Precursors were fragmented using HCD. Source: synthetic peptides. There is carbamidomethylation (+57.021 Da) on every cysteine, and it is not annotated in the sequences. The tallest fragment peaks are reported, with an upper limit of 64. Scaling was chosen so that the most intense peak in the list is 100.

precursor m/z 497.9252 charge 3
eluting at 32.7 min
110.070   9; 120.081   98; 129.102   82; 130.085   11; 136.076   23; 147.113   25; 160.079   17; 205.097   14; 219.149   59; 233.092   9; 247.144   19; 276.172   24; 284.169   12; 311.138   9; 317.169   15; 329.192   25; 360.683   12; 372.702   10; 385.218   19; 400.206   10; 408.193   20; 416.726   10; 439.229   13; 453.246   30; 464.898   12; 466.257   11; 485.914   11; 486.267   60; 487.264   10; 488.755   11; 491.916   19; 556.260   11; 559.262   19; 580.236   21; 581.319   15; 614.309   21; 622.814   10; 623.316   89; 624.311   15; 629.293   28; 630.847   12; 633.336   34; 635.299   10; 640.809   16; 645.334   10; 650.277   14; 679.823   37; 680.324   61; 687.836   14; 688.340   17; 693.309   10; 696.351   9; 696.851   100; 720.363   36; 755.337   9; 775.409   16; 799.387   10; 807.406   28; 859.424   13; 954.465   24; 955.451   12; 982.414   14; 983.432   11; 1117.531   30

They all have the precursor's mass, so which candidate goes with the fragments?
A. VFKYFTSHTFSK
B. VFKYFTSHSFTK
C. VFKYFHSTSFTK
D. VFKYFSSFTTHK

D, peptide VFKYFSSFTTHK. b and y ions that find a matching peak: 8 for A, 9 for B, 9 for C and 16 for D.

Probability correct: 0.99
Assigned peaks:
110.070,immonium H
120.081,immonium F
129.102,y1-18
130.085,y1-17
136.076,immonium Y
147.113,y1
219.149,a2
247.144,b2
276.172,FK internal
284.169,y2
311.138,YF internal
317.169,y5^2
360.683,y6^2
385.218,y3
486.267,y4
491.916,p-18^3
559.262,y9^2
614.309,y10-18^2
623.316,y10^2
633.336,y5
687.836,y11-18^2
688.340,y11-17^2
696.851,y11^2
720.363,y6
807.406,y7
859.424,b7
954.465,y8
1117.531,y9